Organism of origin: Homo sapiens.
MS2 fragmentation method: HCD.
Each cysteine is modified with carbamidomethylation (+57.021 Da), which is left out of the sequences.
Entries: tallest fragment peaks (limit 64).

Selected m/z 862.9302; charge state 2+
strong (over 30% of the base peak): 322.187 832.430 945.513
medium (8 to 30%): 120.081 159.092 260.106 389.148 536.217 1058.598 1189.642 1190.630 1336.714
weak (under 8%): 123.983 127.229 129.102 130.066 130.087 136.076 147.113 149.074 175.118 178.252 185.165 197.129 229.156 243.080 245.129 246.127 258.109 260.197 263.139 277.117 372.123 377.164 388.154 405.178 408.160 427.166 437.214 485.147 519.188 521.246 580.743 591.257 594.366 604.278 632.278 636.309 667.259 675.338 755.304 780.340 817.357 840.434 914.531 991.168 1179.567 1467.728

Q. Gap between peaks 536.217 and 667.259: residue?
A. Delta = 131.042; match: methionine (M) (residue mass 131.040).

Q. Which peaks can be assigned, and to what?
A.
m/z 175.12: y1 +R
m/z 322.19: y2 +F
m/z 437.21: y3 +N[Deamidated]
m/z 636.31: y6 +GAA
m/z 832.43: y8 +PV
m/z 945.51: y9 +L
m/z 1058.60: y10 +I
m/z 1189.64: y11 +M
m/z 1336.71: y12 +F
m/z 260.11: b2 +MQ
m/z 389.15: b3 +E
m/z 536.22: b4 +F
m/z 667.26: b5 +M
m/z 780.34: b6 +I
m/z 243.08: b2-NH3
m/z 372.12: b3-NH3
m/z 519.19: b4-NH3
m/z 197.13: int(PV)
m/z 258.11: int(QE)
m/z 277.12: int(EF)
m/z 405.18: int(QEF)
m/z 408.16: int(EFM)
m/z 521.25: int(EFMI)
m/z 120.08: imm F

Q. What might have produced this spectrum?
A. MQEFMILPVGAAN[Deamidated]FR
Match confidence: 0.99

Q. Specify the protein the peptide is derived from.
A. Alpha-enolase (ENO1, P06733), residues 165 to 179.

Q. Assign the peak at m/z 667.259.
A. The ion at m/z 667.259 is b5, corresponding to the first 5 residues (MQEFM), charge 1+.

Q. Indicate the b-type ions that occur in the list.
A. b2, b3, b4, b5 and b6.